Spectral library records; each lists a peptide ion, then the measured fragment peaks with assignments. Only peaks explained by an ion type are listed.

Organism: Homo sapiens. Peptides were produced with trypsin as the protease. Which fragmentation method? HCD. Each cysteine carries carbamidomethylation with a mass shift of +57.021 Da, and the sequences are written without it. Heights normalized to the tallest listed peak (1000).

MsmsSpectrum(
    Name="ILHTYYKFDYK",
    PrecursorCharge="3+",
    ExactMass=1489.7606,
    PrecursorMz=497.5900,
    mass_to_charge=np.array([110.072, 120.081, 129.102, 130.087, 136.076, 147.113, 199.181, 239.114, 251.150, 292.165, 310.176, 364.235, 425.201, 554.264, 572.270, 623.798, 632.804, 689.349, 700.366, 863.429, 1026.495, 1127.544]),
    intensity=np.array([616, 271, 1000, 281, 464, 554, 436, 228, 339, 172, 876, 115, 105, 116, 252, 271, 278, 101, 110, 125, 179, 217]),
    assignment=["imm. H", "imm. F", "y1-H2O", "y1-NH3", "imm. Y", "y1", "a2", "internal-HT", "internal-LH", "y2-H2O", "y2", "b3", "y3", "y4-H2O", "y4", "y9-H2O²⁺", "y9²⁺", "y10²⁺", "y5", "y6", "y7", "y8"]
)
Confidence: high

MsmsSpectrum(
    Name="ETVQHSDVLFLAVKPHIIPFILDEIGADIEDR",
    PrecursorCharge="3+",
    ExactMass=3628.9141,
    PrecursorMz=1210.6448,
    mass_to_charge=np.array([110.072, 120.081, 175.119, 213.087, 235.119, 290.146, 312.155, 348.202, 461.286, 476.299, 532.272, 577.272, 595.280, 775.354, 779.322, 797.336, 878.400, 888.442, 896.404, 991.474, 1009.490, 1017.484, 1032.045, 1132.508, 1138.554, 1156.561, 1204.979, 1245.594, 1269.647, 1340.680, 1439.755, 1602.803, 1715.878, 2063.097]),
    intensity=np.array([293, 108, 297, 119, 836, 159, 114, 263, 155, 147, 473, 141, 163, 175, 126, 111, 186, 141, 111, 145, 166, 332, 181, 118, 152, 177, 228, 152, 132, 161, 171, 1000, 221, 107]),
    assignment=["imm. H", "imm. F", "y1", "b2-H2O", "internal-PH", "y2", "b3-H2O", "internal-PHI", "internal-PHII", "internal-KPHI", "y4", "b5-H2O", "b5", "y7", "b7-H2O", "b7", "b8-H2O", "y8", "b8", "b9-H2O", "b9", "y9", "y18²⁺", "y10", "b10-H2O", "b10", "prec-NH3³⁺", "y11", "b11", "b12", "b13", "y14", "y15", "y18"]
)
Confidence: very high

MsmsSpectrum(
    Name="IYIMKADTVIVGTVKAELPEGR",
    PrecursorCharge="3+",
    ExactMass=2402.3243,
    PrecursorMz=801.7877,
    mass_to_charge=np.array([136.077, 232.144, 249.163, 260.146, 277.158, 390.242, 458.239, 574.821, 575.319, 628.370, 700.374, 764.093, 771.407, 784.973, 795.784, 796.112, 842.476, 877.993, 899.500, 942.039, 998.544, 1007.563, 1035.555, 1064.107, 1148.633, 1156.650, 1255.706]),
    intensity=np.array([427, 136, 547, 151, 1000, 213, 339, 138, 189, 677, 159, 413, 612, 125, 184, 334, 141, 514, 565, 654, 129, 486, 205, 463, 382, 608, 600]),
    assignment=["imm. Y", "y2", "a2", "internal-MK", "b2", "b3", "y4", "b10²⁺", "b10²⁺ M+1", "y12²⁺", "y6", "y21³⁺", "y7", "y15²⁺", "prec-H2O³⁺", "prec-NH3³⁺", "y16²⁺", "y17²⁺", "y8", "y18²⁺", "y19-H2O²⁺", "y19²⁺", "b9", "y20²⁺", "b10", "y11", "y12"]
)
Confidence: very high